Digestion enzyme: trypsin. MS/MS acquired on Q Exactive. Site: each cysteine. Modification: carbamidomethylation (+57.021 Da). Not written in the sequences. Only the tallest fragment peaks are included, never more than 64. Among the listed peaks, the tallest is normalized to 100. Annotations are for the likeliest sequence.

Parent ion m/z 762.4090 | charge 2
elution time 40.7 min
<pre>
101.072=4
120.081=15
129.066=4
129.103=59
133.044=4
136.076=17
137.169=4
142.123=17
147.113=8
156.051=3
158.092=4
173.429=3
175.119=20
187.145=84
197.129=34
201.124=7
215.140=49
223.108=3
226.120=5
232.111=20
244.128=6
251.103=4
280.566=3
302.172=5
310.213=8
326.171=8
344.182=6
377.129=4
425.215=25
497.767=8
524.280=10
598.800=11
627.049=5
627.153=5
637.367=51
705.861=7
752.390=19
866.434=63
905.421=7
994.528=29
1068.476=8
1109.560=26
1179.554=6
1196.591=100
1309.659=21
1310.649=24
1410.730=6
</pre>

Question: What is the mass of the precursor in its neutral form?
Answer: Subtract 1.00728 from the m/z and multiply the result by 2: 1522.803 Da.

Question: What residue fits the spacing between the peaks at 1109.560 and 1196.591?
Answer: The residue matching the gap of 87.031 is serine (S), residue mass 87.032.

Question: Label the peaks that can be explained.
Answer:
- 175.119: y1
- 425.215: y3
- 524.280: y4
- 637.367: y5
- 752.390: y6
- 866.434: y7
- 994.528: y8
- 497.767: y8++
- 1109.560: y9
- 1196.591: y10
- 598.800: y10++
- 1309.659: y11
- 1410.730: y12
- 705.861: y12++
- 215.140: b2
- 158.092: y1-NH3
- 1179.554: y10-NH3
- 197.129: b2-H2O
- 310.213: b3-H2O
- 187.145: a2
- 201.124: internal-IS
- 223.108: internal-SY-CO
- 244.128: internal-DK
- 251.103: internal-SY
- 302.172: internal-TIS
- 136.076: imm Y

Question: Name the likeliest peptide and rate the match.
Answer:
* ITISDKNDLVSYR (high, 99%)

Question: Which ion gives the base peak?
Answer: That peak, m/z 1196.591, is y10: the last 10 residues (SDKNDLVSYR), charge 1+.